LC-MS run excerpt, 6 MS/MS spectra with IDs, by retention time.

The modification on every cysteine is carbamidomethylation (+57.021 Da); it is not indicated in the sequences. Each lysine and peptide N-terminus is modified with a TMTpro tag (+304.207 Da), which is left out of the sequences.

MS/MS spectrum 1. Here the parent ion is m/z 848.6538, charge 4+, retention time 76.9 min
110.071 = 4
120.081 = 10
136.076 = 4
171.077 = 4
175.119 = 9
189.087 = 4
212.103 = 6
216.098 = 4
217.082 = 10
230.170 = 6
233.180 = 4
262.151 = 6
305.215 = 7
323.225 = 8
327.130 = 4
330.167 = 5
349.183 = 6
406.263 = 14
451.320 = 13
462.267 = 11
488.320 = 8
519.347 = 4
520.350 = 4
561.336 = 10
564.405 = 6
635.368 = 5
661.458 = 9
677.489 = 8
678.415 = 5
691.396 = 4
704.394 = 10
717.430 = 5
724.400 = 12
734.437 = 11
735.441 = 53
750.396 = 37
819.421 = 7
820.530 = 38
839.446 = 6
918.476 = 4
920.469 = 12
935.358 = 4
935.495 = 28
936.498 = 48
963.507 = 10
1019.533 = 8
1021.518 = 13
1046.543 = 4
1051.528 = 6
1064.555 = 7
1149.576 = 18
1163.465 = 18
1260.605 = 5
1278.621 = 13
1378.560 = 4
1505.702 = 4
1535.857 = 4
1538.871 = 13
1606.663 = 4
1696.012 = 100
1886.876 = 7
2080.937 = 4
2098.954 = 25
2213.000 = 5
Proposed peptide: TTQDVNTGEGSEFADSGIEGATTDTDLLSR
Chance of being right: 90%
Competing matches: none close
Peak annotations:
110.071 = 4 = ?
120.081 = 10 = F immonium
136.076 = 4 = ?
171.077 = 4 = ?
175.119 = 9 = y1
189.087 = 4 = ?
212.103 = 6 = ?
216.098 = 4 = ?
217.082 = 10 = ?
230.170 = 6 = ?
233.180 = 4 = ?
262.151 = 6 = y2
305.215 = 7 = tag ion
323.225 = 8 = ?
327.130 = 4 = ?
330.167 = 5 = int TDL
349.183 = 6 = ?
406.263 = 14 = b1
451.320 = 13 = ?
462.267 = 11 = ?
488.320 = 8 = y4
519.347 = 4 = ?
520.350 = 4 = ?
561.336 = 10 = ?
564.405 = 6 = ?
635.368 = 5 = b3
661.458 = 9 = ?
677.489 = 8 = ?
678.415 = 5 = ?
691.396 = 4 = ?
704.394 = 10 = y6
717.430 = 5 = ?
724.400 = 12 = ?
734.437 = 11 = ?
735.441 = 53 = ?
750.396 = 37 = b4
819.421 = 7 = y7
820.530 = 38 = ?
839.446 = 6 = ?
918.476 = 4 = ?
920.469 = 12 = y8
935.358 = 4 = ?
935.495 = 28 = ?
936.498 = 48 = ?
963.507 = 10 = b6
1019.533 = 8 = ?
1021.518 = 13 = y9
1046.543 = 4 = b7-H2O
1051.528 = 6 = ?
1064.555 = 7 = b7
1149.576 = 18 = y11
1163.465 = 18 = ?
1260.605 = 5 = y12-H2O
1278.621 = 13 = y12
1378.560 = 4 = ?
1505.702 = 4 = b12-H2O
1535.857 = 4 = ?
1538.871 = 13 = ?
1606.663 = 4 = ?
1696.012 = 100 = ?
1886.876 = 7 = ?
2080.937 = 4 = ?
2098.954 = 25 = ?
2213.000 = 5 = ?

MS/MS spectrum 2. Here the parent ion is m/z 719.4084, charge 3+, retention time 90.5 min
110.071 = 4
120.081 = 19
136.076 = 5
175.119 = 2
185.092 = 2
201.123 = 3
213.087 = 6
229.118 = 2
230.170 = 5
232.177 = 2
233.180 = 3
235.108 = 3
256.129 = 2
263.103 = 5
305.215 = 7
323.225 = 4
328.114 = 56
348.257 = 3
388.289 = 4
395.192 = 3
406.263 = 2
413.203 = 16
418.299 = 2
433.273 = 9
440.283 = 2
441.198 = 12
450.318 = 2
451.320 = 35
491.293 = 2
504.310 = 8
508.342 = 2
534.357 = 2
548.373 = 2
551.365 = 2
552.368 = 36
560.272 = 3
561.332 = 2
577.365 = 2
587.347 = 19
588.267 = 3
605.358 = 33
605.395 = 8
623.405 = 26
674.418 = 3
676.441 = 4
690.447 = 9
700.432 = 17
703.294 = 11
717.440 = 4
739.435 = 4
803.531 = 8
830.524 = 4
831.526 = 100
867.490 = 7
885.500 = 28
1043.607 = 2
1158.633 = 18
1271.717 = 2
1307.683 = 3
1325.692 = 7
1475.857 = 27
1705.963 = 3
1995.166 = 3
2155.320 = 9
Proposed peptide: QATLIPDDIFDATK
Chance of being right: 99%
Competing matches: none close
Peak annotations:
110.071 = 4 = ?
120.081 = 19 = F immonium
136.076 = 5 = ?
175.119 = 2 = ?
185.092 = 2 = int PD-CO
201.123 = 3 = int DI-CO
213.087 = 6 = int PD
229.118 = 2 = int DI
230.170 = 5 = ?
232.177 = 2 = ?
233.180 = 3 = ?
235.108 = 3 = int FD-CO
256.129 = 2 = ?
263.103 = 5 = int FD
305.215 = 7 = tag ion
323.225 = 4 = ?
328.114 = 56 = int PDD
348.257 = 3 = ?
388.289 = 4 = ?
395.192 = 3 = ?
406.263 = 2 = ?
413.203 = 16 = ?
418.299 = 2 = ?
433.273 = 9 = b1
440.283 = 2 = ?
441.198 = 12 = int IPDD
450.318 = 2 = ?
451.320 = 35 = y1
491.293 = 2 = ?
504.310 = 8 = b2
508.342 = 2 = ?
534.357 = 2 = y2-H2O
548.373 = 2 = ?
551.365 = 2 = ?
552.368 = 36 = y2
560.272 = 3 = ?
561.332 = 2 = ?
577.365 = 2 = a3
587.347 = 19 = b3-H2O
588.267 = 3 = int PDDIF
605.358 = 33 = b3
605.395 = 8 = y3-H2O
623.405 = 26 = y3
674.418 = 3 = ?
676.441 = 4 = ?
690.447 = 9 = ?
700.432 = 17 = b4-H2O
703.294 = 11 = int PDDIFD
717.440 = 4 = ?
739.435 = 4 = ?
803.531 = 8 = a5
830.524 = 4 = ?
831.526 = 100 = b5
867.490 = 7 = y5-H2O
885.500 = 28 = y5
1043.607 = 2 = b7
1158.633 = 18 = b8
1271.717 = 2 = b9
1307.683 = 3 = y9-H2O
1325.692 = 7 = y9
1475.857 = 27 = ?
1705.963 = 3 = ?
1995.166 = 3 = ?
2155.320 = 9 = ?

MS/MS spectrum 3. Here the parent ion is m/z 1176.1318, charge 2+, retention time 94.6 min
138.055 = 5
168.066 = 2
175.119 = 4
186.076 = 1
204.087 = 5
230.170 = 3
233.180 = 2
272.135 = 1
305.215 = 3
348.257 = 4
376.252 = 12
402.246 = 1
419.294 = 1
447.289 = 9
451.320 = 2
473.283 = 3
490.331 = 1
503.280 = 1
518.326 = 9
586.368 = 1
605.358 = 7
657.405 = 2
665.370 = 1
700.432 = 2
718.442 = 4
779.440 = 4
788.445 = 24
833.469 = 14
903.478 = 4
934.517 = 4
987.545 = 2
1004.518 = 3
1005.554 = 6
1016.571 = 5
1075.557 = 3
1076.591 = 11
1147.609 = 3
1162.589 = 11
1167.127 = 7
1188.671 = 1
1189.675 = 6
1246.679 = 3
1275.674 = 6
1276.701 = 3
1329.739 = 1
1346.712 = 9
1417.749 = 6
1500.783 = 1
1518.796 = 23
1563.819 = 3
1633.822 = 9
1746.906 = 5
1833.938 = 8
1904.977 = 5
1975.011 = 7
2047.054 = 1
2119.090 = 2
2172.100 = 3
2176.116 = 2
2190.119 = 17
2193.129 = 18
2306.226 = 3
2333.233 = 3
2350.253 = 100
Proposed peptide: AAASLDTAALSATDMALALNR
Chance of being right: 99%
Competing matches: none close
Peak annotations:
138.055 = 5 = ?
168.066 = 2 = ?
175.119 = 4 = y1
186.076 = 1 = ?
204.087 = 5 = ?
230.170 = 3 = ?
233.180 = 2 = ?
272.135 = 1 = y2-NH3
305.215 = 3 = tag ion
348.257 = 4 = a1
376.252 = 12 = b1
402.246 = 1 = y3
419.294 = 1 = a2
447.289 = 9 = b2
451.320 = 2 = ?
473.283 = 3 = y4
490.331 = 1 = a3
503.280 = 1 = ?
518.326 = 9 = b3
586.368 = 1 = y5
605.358 = 7 = b4
657.405 = 2 = y6
665.370 = 1 = ?
700.432 = 2 = b5-H2O
718.442 = 4 = b5
779.440 = 4 = ?
788.445 = 24 = y7
833.469 = 14 = b6
903.478 = 4 = y8
934.517 = 4 = b7
987.545 = 2 = b8-H2O
1004.518 = 3 = y9
1005.554 = 6 = b8
1016.571 = 5 = ?
1075.557 = 3 = y10
1076.591 = 11 = b9
1147.609 = 3 = ?
1162.589 = 11 = y11
1167.127 = 7 = prec-H2O++
1188.671 = 1 = ?
1189.675 = 6 = b10
1246.679 = 3 = ?
1275.674 = 6 = y12
1276.701 = 3 = b11
1329.739 = 1 = b12-H2O
1346.712 = 9 = y13
1417.749 = 6 = y14
1500.783 = 1 = y15-H2O
1518.796 = 23 = y15
1563.819 = 3 = b14
1633.822 = 9 = y16
1746.906 = 5 = y17
1833.938 = 8 = y18
1904.977 = 5 = y19
1975.011 = 7 = ?
2047.054 = 1 = ?
2119.090 = 2 = ?
2172.100 = 3 = ?
2176.116 = 2 = ?
2190.119 = 17 = ?
2193.129 = 18 = ?
2306.226 = 3 = ?
2333.233 = 3 = ?
2350.253 = 100 = ?

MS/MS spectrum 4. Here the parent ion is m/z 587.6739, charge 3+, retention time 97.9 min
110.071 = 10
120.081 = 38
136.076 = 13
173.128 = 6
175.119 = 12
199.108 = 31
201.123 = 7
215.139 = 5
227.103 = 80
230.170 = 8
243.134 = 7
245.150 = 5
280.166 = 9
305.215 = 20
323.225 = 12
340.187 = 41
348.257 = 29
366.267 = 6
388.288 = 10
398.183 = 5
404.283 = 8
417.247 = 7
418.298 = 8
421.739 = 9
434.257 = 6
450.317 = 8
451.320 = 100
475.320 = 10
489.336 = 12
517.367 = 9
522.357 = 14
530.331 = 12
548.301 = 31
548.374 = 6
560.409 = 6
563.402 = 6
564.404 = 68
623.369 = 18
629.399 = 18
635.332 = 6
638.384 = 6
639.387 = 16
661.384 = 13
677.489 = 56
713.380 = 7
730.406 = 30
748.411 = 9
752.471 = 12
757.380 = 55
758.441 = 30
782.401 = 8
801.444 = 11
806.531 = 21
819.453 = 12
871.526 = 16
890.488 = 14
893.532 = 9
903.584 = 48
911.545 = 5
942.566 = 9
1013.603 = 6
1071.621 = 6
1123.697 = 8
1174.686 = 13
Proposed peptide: ENLSAALEVILER
Chance of being right: 99%
Competing matches: none close
Peak annotations:
110.071 = 10 = ?
120.081 = 38 = ?
136.076 = 13 = ?
173.128 = 6 = ?
175.119 = 12 = y1
199.108 = 31 = ?
201.123 = 7 = ?
215.139 = 5 = ?
227.103 = 80 = ?
230.170 = 8 = ?
243.134 = 7 = ?
245.150 = 5 = ?
280.166 = 9 = ?
305.215 = 20 = tag ion
323.225 = 12 = ?
340.187 = 41 = ?
348.257 = 29 = ?
366.267 = 6 = ?
388.288 = 10 = ?
398.183 = 5 = ?
404.283 = 8 = ?
417.247 = 7 = y3
418.298 = 8 = ?
421.739 = 9 = ?
434.257 = 6 = b1
450.317 = 8 = ?
451.320 = 100 = ?
475.320 = 10 = ?
489.336 = 12 = ?
517.367 = 9 = ?
522.357 = 14 = ?
530.331 = 12 = y4
548.301 = 31 = b2
548.374 = 6 = ?
560.409 = 6 = ?
563.402 = 6 = ?
564.404 = 68 = ?
623.369 = 18 = ?
629.399 = 18 = y5
635.332 = 6 = ?
638.384 = 6 = ?
639.387 = 16 = ?
661.384 = 13 = b3
677.489 = 56 = ?
713.380 = 7 = ?
730.406 = 30 = b4-H2O
748.411 = 9 = b4
752.471 = 12 = ?
757.380 = 55 = ?
758.441 = 30 = y6
782.401 = 8 = ?
801.444 = 11 = b5-H2O
806.531 = 21 = ?
819.453 = 12 = b5
871.526 = 16 = y7
890.488 = 14 = b6
893.532 = 9 = ?
903.584 = 48 = ?
911.545 = 5 = ?
942.566 = 9 = y8
1013.603 = 6 = y9
1071.621 = 6 = ?
1123.697 = 8 = ?
1174.686 = 13 = ?

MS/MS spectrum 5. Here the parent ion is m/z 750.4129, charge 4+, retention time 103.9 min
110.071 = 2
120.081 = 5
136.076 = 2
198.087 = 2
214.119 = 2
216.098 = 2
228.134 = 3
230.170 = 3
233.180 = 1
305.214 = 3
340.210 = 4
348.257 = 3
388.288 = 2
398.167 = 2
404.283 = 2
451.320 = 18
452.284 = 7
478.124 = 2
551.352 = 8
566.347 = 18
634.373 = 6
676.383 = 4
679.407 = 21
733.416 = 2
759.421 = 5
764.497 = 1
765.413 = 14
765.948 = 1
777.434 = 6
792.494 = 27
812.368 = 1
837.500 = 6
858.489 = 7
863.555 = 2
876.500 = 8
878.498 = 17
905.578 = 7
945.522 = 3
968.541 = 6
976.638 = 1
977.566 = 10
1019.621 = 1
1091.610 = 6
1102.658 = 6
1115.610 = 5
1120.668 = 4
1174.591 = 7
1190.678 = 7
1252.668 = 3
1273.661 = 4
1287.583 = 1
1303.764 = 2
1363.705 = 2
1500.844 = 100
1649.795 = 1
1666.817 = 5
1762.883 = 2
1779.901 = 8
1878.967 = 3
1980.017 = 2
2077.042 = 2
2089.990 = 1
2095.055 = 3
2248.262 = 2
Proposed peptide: FVQLINTVLNGDQHFMSALDK
Chance of being right: 99%
Competing matches: none close
Peak annotations:
110.071 = 2 = H immonium
120.081 = 5 = F immonium
136.076 = 2 = ?
198.087 = 2 = int NT-H2O
214.119 = 2 = ?
216.098 = 2 = int NT
228.134 = 3 = int VQ
230.170 = 3 = ?
233.180 = 1 = ?
305.214 = 3 = tag ion
340.210 = 4 = ?
348.257 = 3 = ?
388.288 = 2 = ?
398.167 = 2 = ?
404.283 = 2 = ?
451.320 = 18 = y1
452.284 = 7 = b1
478.124 = 2 = ?
551.352 = 8 = b2
566.347 = 18 = y2
634.373 = 6 = ?
676.383 = 4 = ?
679.407 = 21 = b3
733.416 = 2 = ?
759.421 = 5 = ?
764.497 = 1 = a4
765.413 = 14 = ?
765.948 = 1 = ?
777.434 = 6 = ?
792.494 = 27 = b4
812.368 = 1 = ?
837.500 = 6 = y5
858.489 = 7 = ?
863.555 = 2 = ?
876.500 = 8 = ?
878.498 = 17 = ?
905.578 = 7 = b5
945.522 = 3 = ?
968.541 = 6 = y6
976.638 = 1 = ?
977.566 = 10 = ?
1019.621 = 1 = b6
1091.610 = 6 = ?
1102.658 = 6 = b7-H2O
1115.610 = 5 = y7
1120.668 = 4 = b7
1174.591 = 7 = ?
1190.678 = 7 = ?
1252.668 = 3 = y8
1273.661 = 4 = ?
1287.583 = 1 = ?
1303.764 = 2 = ?
1363.705 = 2 = y9-NH3
1500.844 = 100 = ?
1649.795 = 1 = y12-NH3
1666.817 = 5 = y12
1762.883 = 2 = y13-NH3
1779.901 = 8 = y13
1878.967 = 3 = y14
1980.017 = 2 = y15
2077.042 = 2 = y16-NH3
2089.990 = 1 = ?
2095.055 = 3 = ?
2248.262 = 2 = ?

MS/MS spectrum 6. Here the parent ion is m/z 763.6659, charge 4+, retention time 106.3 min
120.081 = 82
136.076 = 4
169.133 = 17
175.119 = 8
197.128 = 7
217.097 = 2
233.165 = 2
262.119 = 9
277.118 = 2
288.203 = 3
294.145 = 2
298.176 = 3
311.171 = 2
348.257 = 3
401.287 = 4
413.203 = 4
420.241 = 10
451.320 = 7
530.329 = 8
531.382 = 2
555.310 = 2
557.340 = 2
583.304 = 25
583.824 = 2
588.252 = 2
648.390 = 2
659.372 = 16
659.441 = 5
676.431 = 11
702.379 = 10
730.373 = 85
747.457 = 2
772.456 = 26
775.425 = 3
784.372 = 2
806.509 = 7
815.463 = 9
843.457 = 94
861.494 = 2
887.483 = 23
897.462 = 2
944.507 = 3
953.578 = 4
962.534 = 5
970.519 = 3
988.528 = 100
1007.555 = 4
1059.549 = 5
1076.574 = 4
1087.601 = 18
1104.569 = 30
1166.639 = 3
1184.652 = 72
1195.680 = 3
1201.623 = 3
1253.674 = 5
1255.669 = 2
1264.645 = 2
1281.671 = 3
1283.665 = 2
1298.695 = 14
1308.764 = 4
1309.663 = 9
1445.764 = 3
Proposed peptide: LLQFFQNIIYTEGFDGANPQK
Chance of being right: 90%
Competing matches: none close
Peak annotations:
120.081 = 82 = F immonium
136.076 = 4 = Y immonium
169.133 = 17 = ?
175.119 = 8 = ?
197.128 = 7 = ?
217.097 = 2 = ?
233.165 = 2 = ?
262.119 = 9 = ?
277.118 = 2 = ?
288.203 = 3 = ?
294.145 = 2 = ?
298.176 = 3 = ?
311.171 = 2 = ?
348.257 = 3 = ?
401.287 = 4 = ?
413.203 = 4 = ?
420.241 = 10 = ?
451.320 = 7 = y1
530.329 = 8 = ?
531.382 = 2 = b2
555.310 = 2 = ?
557.340 = 2 = ?
583.304 = 25 = ?
583.824 = 2 = ?
588.252 = 2 = ?
648.390 = 2 = ?
659.372 = 16 = ?
659.441 = 5 = b3
676.431 = 11 = y3
702.379 = 10 = ?
730.373 = 85 = ?
747.457 = 2 = ?
772.456 = 26 = ?
775.425 = 3 = ?
784.372 = 2 = ?
806.509 = 7 = b4
815.463 = 9 = ?
843.457 = 94 = ?
861.494 = 2 = ?
887.483 = 23 = ?
897.462 = 2 = ?
944.507 = 3 = ?
953.578 = 4 = b5
962.534 = 5 = ?
970.519 = 3 = ?
988.528 = 100 = ?
1007.555 = 4 = ?
1059.549 = 5 = ?
1076.574 = 4 = ?
1087.601 = 18 = ?
1104.569 = 30 = ?
1166.639 = 3 = ?
1184.652 = 72 = ?
1195.680 = 3 = b7
1201.623 = 3 = ?
1253.674 = 5 = ?
1255.669 = 2 = ?
1264.645 = 2 = ?
1281.671 = 3 = ?
1283.665 = 2 = ?
1298.695 = 14 = ?
1308.764 = 4 = b8
1309.663 = 9 = ?
1445.764 = 3 = ?
Probably co-isolated: DYFLFNPVTDIEEIIR (3+, m/z 763.41): y1 175.119, y2 288.203, y3 401.287, y4 530.329, b2 583.304, y5 659.372, b3 730.373, y6 772.456, b4 843.457, y7 887.483, y8 988.528, y9 1087.601, b6 1104.569, y10 1184.652, b7 1201.623, y11 1298.695, y12 1445.764

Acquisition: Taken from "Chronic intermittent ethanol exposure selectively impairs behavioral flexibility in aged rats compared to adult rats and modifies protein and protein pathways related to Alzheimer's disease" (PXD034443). The sample material stems from Rattus norvegicus. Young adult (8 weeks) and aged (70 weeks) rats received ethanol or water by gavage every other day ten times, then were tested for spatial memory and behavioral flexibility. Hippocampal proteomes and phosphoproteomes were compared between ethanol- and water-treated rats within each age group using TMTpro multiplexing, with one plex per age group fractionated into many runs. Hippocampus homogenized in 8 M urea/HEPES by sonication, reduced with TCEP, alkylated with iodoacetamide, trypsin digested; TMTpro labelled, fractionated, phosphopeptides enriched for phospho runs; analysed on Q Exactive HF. Sample conditions: material: hippocampus; time: aged (70 weeks old at start); tmt mix: ethanol gavage and water gavage rats; fraction: 3. Protease: trypsin. The data come from Q Exactive HF.